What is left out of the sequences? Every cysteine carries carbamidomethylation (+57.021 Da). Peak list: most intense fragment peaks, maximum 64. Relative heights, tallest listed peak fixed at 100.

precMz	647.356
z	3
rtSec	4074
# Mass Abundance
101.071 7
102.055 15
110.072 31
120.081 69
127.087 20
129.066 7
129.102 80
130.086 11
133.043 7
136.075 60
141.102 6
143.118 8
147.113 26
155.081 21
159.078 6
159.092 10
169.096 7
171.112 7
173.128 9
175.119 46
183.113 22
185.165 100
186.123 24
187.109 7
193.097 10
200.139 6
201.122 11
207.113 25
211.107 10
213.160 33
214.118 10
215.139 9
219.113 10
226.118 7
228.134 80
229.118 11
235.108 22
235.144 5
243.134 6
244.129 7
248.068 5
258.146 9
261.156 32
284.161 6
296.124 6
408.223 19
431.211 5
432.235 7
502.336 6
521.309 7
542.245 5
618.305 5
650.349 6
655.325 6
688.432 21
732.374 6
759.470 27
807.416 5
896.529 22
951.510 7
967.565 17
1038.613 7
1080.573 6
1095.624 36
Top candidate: INVASCSLGAAHASVILTR (99%)
Molecular formula: C82H142N26O26S
Calculated mass: 1939.0309 Da
Intensity explained: 31%
Order not shown by the fragments: I1-N2, A4-L8, S14-V15, I16-T18
Fragment annotation: 228.134 [b2], 175.119 [y1], 1095.624 [y11], 110.072 [imm(H)], 759.470 [y7], 186.123 [y3-H2O++], 896.529 [y8], 688.432 [y6], 967.565 [y9], 211.107 [b2-NH3], 258.146 [internal VAS], 1038.613 [y10], 133.043 [imm(C(cam))], 502.336 [y4], 200.139 [a2], 807.416 [y16++]
Likely co-fragmented peptide: VLETTVEIFNK, charge 2, m/z 646.85; its peaks: 147.113 [y1], 213.160 [b2], 261.156 [y2], 408.223 [y3], 521.309 [y4], 650.349 [y5], 951.510 [y8]

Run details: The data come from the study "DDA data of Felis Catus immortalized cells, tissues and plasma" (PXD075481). The biological source of the sample is Felis catus. Sample conditions: material: brain tissue; health: healthy. Protease used: trypsin. Precursors were fragmented using HCD; instrument: Q Exactive HF.